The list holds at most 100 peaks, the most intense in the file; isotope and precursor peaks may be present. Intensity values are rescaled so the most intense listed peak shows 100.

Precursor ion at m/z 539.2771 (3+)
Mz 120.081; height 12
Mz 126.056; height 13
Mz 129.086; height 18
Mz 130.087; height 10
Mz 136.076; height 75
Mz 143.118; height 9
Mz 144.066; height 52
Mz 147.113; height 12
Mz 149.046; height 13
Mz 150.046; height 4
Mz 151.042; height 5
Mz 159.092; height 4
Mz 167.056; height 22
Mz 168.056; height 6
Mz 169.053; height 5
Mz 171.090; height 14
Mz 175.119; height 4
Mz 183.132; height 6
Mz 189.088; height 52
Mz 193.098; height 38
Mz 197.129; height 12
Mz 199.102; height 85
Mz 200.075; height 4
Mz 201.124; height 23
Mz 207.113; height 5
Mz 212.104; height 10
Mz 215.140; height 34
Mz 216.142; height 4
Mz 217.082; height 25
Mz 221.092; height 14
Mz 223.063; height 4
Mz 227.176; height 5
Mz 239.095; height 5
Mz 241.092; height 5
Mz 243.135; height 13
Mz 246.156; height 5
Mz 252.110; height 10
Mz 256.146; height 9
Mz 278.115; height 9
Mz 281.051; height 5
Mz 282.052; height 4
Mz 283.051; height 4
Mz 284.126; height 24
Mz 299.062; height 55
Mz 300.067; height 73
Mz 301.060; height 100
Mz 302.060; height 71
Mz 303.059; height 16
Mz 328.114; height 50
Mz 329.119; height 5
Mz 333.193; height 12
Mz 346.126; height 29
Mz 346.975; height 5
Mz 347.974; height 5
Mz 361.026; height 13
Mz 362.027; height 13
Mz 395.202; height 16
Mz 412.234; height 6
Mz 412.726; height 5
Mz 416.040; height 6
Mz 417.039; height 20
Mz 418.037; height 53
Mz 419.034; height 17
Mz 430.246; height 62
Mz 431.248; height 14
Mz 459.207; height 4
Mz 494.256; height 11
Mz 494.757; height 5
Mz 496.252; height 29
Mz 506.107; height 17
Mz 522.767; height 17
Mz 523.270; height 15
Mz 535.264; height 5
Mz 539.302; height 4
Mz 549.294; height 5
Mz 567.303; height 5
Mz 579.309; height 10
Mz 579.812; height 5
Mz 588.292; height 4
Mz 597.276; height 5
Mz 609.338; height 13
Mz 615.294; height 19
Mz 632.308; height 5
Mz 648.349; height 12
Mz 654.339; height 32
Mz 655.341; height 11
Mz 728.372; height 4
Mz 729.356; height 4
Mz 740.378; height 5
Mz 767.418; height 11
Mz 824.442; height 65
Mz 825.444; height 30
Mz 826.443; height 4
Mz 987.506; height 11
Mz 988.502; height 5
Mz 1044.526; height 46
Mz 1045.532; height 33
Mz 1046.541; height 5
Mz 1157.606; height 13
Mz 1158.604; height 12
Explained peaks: 147.113: y1; 333.193: y2; 430.246: y3; 567.303: y4; 654.339: y5; 767.418: y6; 824.442: y7; 412.726: y7^2+; 987.506: y8; 494.256: y8^2+; 1044.526: y9; 522.767: y9^2+; 1157.606: y10; 579.309: y10^2+; 217.082: b2; 346.126: b3; 459.207: b4; 130.087: y1-NH3; 412.234: y3-H2O; 207.113: y3-NH3^2+; 549.294: y4-H2O; 328.114: b3-H2O; 189.088: a2; 278.115: int GYG; 395.202: int GISH; 136.076: immonium Y; 159.092: immonium W; 329.119: b3-H2O iso1; 431.248: y3 iso1; 494.757: y8^2+ iso1; 523.270: y9^2+ iso1; 579.812: y10^2+ iso1; 655.341: y5 iso1; 825.444: y7 iso1; 826.443: y7 iso2; 988.502: y8 iso1; 1045.532: y9 iso1; 1046.541: y9 iso2; 1158.604: y10 iso1
Rank 1: DTEILGYGISHPWK
Match confidence: firm, 99%
Close rivals: nothing close
Modified residues: none; Molecular formula: C75H110N18O22; Precursor error: +3.3 ppm; Cleavages seen: 12 of 13; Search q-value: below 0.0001; Taxon: Brucella abortus; Observed mass: 1614.809 Da; Order not shown by the fragments: D1-T2

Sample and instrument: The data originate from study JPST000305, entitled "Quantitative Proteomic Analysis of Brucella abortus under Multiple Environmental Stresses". The sample comes from Brucella abortus. Sample details: strain: 104-M; material: cells. Protease for the digest: trypsin. The experiment used Q Exactive as its mass spectrometer.